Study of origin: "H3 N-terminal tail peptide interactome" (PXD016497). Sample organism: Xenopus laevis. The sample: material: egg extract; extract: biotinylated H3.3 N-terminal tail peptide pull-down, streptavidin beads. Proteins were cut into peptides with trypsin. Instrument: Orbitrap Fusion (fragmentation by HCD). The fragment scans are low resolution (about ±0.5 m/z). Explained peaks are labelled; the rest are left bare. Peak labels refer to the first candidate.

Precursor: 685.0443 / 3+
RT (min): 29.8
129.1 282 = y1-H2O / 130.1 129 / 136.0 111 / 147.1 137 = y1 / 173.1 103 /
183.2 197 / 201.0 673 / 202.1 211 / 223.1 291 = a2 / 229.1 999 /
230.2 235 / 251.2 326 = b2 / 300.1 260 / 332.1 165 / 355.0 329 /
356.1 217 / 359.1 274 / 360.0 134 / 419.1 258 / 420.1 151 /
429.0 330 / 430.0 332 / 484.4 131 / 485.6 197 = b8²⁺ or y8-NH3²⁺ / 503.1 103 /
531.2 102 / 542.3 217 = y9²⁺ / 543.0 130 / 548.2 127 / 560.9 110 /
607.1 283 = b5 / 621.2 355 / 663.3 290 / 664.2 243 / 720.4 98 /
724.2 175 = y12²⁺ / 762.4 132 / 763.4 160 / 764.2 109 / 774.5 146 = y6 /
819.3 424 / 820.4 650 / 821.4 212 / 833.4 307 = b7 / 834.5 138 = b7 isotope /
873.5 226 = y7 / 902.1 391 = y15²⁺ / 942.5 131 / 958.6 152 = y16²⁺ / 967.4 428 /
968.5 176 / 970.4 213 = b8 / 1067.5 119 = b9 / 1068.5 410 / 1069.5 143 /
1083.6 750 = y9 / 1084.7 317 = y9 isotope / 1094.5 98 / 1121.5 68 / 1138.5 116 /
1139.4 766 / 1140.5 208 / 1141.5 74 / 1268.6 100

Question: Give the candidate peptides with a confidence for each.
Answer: HLEINPEHPIVETLRQK
Posterior probability: 99%
Not ruled out: n/a

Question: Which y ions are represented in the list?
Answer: y1, y6, y7, y9, y12, y15 and y16.

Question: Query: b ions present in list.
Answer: b2, b5, b7, b8 and b9.

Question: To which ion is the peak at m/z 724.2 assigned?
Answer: Peak m/z 724.2 -> y12²⁺: the last 12 residues (PEHPIVETLRQK), charge 2+.